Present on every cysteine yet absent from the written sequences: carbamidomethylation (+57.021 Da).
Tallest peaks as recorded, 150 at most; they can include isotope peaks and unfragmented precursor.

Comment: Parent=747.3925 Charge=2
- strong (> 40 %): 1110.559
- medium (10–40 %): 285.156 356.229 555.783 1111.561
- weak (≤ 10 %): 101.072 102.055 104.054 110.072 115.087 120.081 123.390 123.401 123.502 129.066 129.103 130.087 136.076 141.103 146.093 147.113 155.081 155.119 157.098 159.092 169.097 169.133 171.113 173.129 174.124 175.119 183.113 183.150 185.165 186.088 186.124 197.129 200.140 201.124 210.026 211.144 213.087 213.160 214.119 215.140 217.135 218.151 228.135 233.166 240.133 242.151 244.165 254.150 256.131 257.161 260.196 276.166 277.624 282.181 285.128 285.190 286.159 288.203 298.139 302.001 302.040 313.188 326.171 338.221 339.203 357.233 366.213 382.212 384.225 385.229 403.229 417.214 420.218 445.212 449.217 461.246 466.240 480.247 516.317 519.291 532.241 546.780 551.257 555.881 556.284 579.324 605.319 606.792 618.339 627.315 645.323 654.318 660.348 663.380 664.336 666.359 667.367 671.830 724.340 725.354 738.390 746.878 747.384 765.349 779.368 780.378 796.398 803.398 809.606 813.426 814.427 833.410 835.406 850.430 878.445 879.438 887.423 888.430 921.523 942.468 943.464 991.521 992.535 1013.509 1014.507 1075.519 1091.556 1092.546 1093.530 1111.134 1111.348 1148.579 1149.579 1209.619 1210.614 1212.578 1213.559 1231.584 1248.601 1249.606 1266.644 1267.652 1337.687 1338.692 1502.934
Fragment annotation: 175.12 y1 +R | 276.17 y2 +T | 466.24 y3 +W[+3.9949] | 579.32 y4 +I | 666.36 y5 +S | 813.43 y6 +F | 942.47 y7 +E | 1013.51 y8 +A | 1110.56 y9 +P | 555.78 y9(2+) | 1209.62 y10 +V | 605.32 y10(2+) | 1266.64 y11 +G | 1337.69 y12 +A | 157.10 b2 +GV | 228.14 b3 +A | 285.16 b4 +G | 384.23 b5 +V | 449.22 y3-NH3 | 796.40 y6-NH3 | 1092.55 y9-H2O | 1093.53 y9-NH3 | 546.78 y9-H2O(2+) | 660.35 y12-H2O(2+) | 366.21 b5-H2O | 129.10 a2 | 200.14 a3 | 257.16 a4 | 356.23 a5 | 738.39 p-H2O(2+) | 101.07 int(AG-CO) | 129.07 int(AG) | 141.10 int(PA-CO) | 169.10 int(PA) | 169.13 int(VP-CO) | 171.11 int(VA) | 173.13 int(SI-CO) | 183.11 int(SI-H2O) | 197.13 int(VP) | 201.12 int(SI) | 254.15 int(GVP) | 298.14 int(PAE) | 445.21 int(PAEF) | 532.24 int(PAEFS) | 645.32 int(PAEFSI) | 102.06 E immonium | 120.08 F immonium | 159.09 W immonium | 286.16 b4 iso1 | 357.23 a5 iso1 | 385.23 b5 iso1 | 556.28 y9(2+) iso1 | 667.37 y5 iso1 | 814.43 y6 iso1 | 943.46 y7 iso1 | 1014.51 y8 iso1 | 1111.56 y9 iso1 | 1210.61 y10 iso1 | 1267.65 y11 iso1 | 1338.69 y12 iso1
Matches: {"GVAGVPAEFSIW[+3.9949]TR": "probable"}
Modifications: oxidation to kynurenine on W12; Elemental formula: C68H104N18O20; Bond coverage: 12 of 13; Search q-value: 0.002; Residues whose order the peaks leave open: G1-V2

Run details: The specimen is from Homo sapiens. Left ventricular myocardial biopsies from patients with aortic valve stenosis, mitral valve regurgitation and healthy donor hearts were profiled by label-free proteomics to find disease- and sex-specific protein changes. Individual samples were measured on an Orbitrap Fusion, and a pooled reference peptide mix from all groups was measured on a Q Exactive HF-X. Sample conditions: run type: pooled QC; method: Q Exactive HF-X, label-free data-dependent acquisition, unfractionated. Digestion of the proteins employed trypsin. Fragmentation technique: HCD.